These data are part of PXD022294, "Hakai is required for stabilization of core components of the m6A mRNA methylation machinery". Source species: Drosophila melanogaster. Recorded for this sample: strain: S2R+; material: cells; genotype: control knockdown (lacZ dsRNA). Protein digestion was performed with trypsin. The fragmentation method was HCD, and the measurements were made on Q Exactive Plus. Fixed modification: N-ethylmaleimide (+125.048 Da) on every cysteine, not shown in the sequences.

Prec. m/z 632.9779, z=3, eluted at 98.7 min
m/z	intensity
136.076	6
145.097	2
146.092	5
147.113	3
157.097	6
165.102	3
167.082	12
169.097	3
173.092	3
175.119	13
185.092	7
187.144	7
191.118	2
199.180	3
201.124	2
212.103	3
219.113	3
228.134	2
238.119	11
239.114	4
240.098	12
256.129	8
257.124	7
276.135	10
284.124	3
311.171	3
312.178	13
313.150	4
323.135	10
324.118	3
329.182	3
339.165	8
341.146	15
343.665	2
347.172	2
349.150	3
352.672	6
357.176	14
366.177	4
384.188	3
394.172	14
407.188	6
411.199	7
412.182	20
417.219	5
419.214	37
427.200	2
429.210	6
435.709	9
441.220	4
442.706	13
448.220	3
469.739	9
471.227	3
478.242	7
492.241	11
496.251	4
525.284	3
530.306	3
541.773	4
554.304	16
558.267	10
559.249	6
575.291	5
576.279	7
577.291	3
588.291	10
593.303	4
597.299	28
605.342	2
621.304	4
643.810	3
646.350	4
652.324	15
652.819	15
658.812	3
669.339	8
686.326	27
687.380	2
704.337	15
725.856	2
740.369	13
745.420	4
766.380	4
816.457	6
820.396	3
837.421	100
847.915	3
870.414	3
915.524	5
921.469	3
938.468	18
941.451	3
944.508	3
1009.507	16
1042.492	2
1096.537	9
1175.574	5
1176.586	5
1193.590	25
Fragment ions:
- int TA-CO, 145.10
- int PS-CO, 157.10
- int PS-H2O, 167.08
- int PA, 169.10
- int TA, 173.09
- y1, 175.12
- int PS, 185.09
- int AF-CO, 191.12
- int AF, 219.11
- int PSA-H2O, 238.12
- b2-H2O, 239.11
- b2-NH3, 240.10
- int PSA, 256.13
- b2, 257.12
- int FQ, 276.14
- int PAD, 284.12
- y2, 312.18
- int QPS, 313.15
- b3-NH3, 341.15
- int AFQ, 347.17
- int PSAT, 357.18
- int QPSA, 384.19
- b4-H2O, 411.20
- b4-NH3, 412.18
- y7++, 419.21
- b4, 429.21
- y3, 441.22
- int QTAF, 448.22
- y8++, 469.74
- y9-H2O++, 496.25
- y4, 554.30
- b5-H2O, 558.27
- b5-NH3, 559.25
- b5, 576.28
- y11-H2O++, 588.29
- y11++, 597.30
- y12-H2O++, 652.32
- y12-NH3++, 652.82
- b6-H2O, 686.33
- b6, 704.34
- y13-H2O++, 725.86
- y6, 740.37
- y7-NH3, 820.40
- y7, 837.42
- b8-H2O, 870.41
- y8, 938.47
- b9-H2O, 941.45
- y9, 1009.51
- b10-H2O, 1042.49
- y10, 1096.54
- y11-H2O, 1175.57
- y11-H2O isotope, 1176.59
- y11, 1193.59
Candidate sequences:
  QQTAFQPSATPADLEHR	confident, 99%
Mass error: -0.4 ppm; Backbone bonds with an ion: 13 of 16; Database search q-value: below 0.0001; Source protein: Chromosome transmission fidelity 4 (Ctf4, Q494K2); Organism: Drosophila melanogaster; Order not fixed by the main ion series: T3-A4, A12-D13